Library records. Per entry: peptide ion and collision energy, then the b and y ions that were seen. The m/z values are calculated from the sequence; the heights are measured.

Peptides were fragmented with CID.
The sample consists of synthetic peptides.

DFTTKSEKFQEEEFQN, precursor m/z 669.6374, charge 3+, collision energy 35
937.926,100 (b15++)
873.896,25 (b14++)
800.362,16 (b13++)
735.841,6 (b12++)
872.905,6 (y14++)
606.798,4 (b10++)
809.368,4 (b7)
408.188,2 (y3)
537.230,2 (y4)

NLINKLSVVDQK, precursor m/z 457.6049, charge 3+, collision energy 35
489.267,100 (y4)
441.774,46 (b8++)
675.367,45 (y6)
588.335,40 (y5)
390.198,27 (y3)
392.240,24 (b7++)
348.724,23 (b6++)
275.171,19 (y2)
491.308,16 (b9++)
696.440,16 (b6)
338.187,15 (y6++)
294.671,14 (y5++)
783.472,11 (b7)
548.822,9 (b10++)
583.356,8 (b5)
245.137,7 (y4++)
341.218,5 (b3)
515.798,5 (y9++)
612.851,5 (b11++)
882.541,5 (b8)
628.882,4 (y11++)
228.134,3 (b2)
292.182,3 (b5++)
394.729,3 (y7++)
572.340,3 (y10++)
788.451,2 (y7)
147.113,1 (y1)

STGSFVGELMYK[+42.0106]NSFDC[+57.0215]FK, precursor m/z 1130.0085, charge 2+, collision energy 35
1250.551,100 (y9)
917.382,82 (y7)
1087.488,69 (y8)
1680.740,63 (y13)
1381.592,62 (y10)
803.339,40 (y6)
1494.676,38 (y11)
1342.635,24 (b12)
1009.466,19 (b10)
569.239,17 (y4)
716.307,15 (y5)
1172.529,13 (b11)
878.425,11 (b9)
1035.969,11 (y17++)
1086.492,11 (y18++)
1623.718,11 (y12)
1779.808,11 (y14)
454.212,10 (y3)
1456.678,10 (b13)
728.842,9 (b13++)
765.341,9 (b8)
1805.805,8 (b16)
890.408,7 (y14++)
963.942,7 (y15++)
579.277,6 (b6)
1543.710,6 (b14)
1690.778,6 (b15)
1056.956,5 (b18++)
983.422,3 (b17++)
1007.458,3 (y16++)
1965.836,3 (b17)
480.209,2 (b5)
636.299,2 (b7)
691.299,2 (y10++)
840.873,2 (y13++)
812.363,1 (y12++)
1926.876,1 (y15)

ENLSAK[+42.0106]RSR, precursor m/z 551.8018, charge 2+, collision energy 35
487.281,100 (y8++)
244.093,14 (b2)
430.259,12 (y7++)
262.151,9 (y2)
841.453,8 (b7)
928.485,8 (b8)
357.177,6 (b3)
373.717,6 (y6++)
421.230,5 (b7++)
746.427,5 (y6)
859.511,5 (y7)
973.554,5 (y8)
175.119,4 (y1)
330.201,4 (y5++)
588.358,3 (y4)
659.395,3 (y5)
418.252,2 (y3)
343.179,1 (b6++)
444.209,1 (b4)
515.246,1 (b5)
685.352,1 (b6)

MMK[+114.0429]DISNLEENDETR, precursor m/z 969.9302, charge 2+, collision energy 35
1206.523,100 (y10)
892.364,70 (y7)
763.322,52 (y6)
1434.634,43 (y12)
838.890,41 (y13++)
1119.491,39 (y9)
733.337,37 (b5)
634.279,35 (y5)
1005.448,33 (y8)
1319.607,32 (y11)
505.226,28 (b3)
1047.496,27 (b8)
904.410,22 (y14++)
1176.539,20 (b9)
820.369,19 (b6)
620.253,15 (b4)
1305.581,14 (b10)
405.209,13 (y3)
520.236,12 (y4)
934.412,12 (b7)
1534.651,8 (b12)
1419.624,6 (b11)
1663.694,5 (b13)
276.167,4 (y2)
603.765,3 (y10++)
1764.741,3 (b14)
767.829,2 (b12++)
882.874,2 (b14++)
1676.772,2 (y13)